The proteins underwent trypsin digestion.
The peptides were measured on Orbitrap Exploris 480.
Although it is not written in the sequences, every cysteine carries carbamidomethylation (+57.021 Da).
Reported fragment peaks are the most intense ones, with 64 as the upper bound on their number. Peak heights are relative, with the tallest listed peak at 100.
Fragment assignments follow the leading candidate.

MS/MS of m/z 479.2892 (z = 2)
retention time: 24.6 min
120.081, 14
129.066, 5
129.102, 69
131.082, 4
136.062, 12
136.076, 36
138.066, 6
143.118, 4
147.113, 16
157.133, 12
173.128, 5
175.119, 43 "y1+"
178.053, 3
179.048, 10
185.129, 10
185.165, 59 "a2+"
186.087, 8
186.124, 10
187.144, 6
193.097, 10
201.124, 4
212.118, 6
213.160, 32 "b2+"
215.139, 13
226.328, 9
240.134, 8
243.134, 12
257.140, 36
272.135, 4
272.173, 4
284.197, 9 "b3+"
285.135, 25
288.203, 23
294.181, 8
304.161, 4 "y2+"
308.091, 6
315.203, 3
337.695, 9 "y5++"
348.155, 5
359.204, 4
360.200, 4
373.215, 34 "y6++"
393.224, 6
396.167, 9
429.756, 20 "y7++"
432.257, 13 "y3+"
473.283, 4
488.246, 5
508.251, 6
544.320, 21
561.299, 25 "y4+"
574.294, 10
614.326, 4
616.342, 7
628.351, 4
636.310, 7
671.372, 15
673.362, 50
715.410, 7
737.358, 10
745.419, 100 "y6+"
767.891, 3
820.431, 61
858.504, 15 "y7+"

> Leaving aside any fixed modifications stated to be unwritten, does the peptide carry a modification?
No, none to report.

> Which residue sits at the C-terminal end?
Arginine (R)

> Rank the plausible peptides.
- VLALEKER 0.99
Probably mixed in: HFEALANR [z=2] - 285.135 (b2+), 360.200 (y3+), 473.283 (y4+), 544.320 (y5+), 673.362 (y6+), 820.431 (y7+)